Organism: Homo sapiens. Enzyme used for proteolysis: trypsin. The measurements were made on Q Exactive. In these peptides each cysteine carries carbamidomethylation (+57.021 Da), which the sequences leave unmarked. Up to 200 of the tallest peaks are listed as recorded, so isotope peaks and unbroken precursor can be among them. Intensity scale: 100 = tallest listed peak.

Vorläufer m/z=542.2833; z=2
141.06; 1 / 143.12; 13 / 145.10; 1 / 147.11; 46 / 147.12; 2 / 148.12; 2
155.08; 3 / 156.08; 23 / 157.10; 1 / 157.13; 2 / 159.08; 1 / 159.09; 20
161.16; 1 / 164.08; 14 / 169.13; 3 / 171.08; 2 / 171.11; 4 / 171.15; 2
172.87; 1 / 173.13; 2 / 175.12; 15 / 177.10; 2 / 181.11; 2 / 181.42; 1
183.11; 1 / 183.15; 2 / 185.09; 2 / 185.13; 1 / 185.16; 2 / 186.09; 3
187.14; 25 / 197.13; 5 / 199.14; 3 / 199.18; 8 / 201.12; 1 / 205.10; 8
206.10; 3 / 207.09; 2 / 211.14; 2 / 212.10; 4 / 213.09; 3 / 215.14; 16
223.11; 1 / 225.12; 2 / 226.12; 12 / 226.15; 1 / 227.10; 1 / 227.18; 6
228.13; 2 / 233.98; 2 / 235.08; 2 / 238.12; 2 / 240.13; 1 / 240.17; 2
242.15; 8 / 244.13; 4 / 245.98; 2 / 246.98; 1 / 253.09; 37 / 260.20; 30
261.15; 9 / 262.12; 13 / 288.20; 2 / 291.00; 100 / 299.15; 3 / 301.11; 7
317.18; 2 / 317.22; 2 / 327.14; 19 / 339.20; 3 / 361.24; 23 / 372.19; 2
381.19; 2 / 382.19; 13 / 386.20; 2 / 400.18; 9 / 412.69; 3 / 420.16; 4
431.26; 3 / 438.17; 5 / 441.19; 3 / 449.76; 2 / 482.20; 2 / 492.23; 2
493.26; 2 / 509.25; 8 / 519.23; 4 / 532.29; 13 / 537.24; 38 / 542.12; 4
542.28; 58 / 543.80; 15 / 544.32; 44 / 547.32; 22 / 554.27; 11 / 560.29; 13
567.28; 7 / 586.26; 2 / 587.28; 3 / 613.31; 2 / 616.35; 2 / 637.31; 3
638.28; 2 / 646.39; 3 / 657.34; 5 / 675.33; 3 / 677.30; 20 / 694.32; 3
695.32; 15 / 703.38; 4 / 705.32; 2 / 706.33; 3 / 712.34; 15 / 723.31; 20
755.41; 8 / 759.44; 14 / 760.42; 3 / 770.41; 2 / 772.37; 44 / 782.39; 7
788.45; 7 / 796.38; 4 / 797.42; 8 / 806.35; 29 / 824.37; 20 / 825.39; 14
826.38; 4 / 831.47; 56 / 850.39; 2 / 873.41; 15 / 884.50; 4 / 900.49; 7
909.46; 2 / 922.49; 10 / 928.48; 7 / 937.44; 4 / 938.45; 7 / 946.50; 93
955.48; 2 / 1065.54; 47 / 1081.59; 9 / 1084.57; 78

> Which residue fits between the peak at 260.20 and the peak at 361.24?
That is a gap of 101.04, so it matches threonine (T) (residue mass 101.05).

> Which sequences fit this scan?
1. HN[Deamidated]GQVWTLK (very high)

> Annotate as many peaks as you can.
147.11 -> y1 | 148.12 -> y1 M+1 | 159.09 -> immonium W | 235.08 -> b2-H2O | 253.09 -> b2 | 260.20 -> y2 | 301.11 -> internal-N[Deamidated]GQ | 361.24 -> y3 | 400.18 -> internal-N[Deamidated]GQV | 412.69 -> b7^2 | 420.16 -> b4-H2O | 438.17 -> b4 | 509.25 -> a5 | 519.23 -> b5-H2O | 537.24 -> b5 | 542.28 -> p^2 | 547.32 -> y4 | 646.39 -> y5 | 695.32 -> a6 | 705.32 -> b6-H2O | 723.31 -> b6 | 806.35 -> b7-H2O | 824.37 -> b7 | 831.47 -> y7 | 909.46 -> a8 | 928.48 -> y8-H2O | 937.44 -> b8 | 946.50 -> y8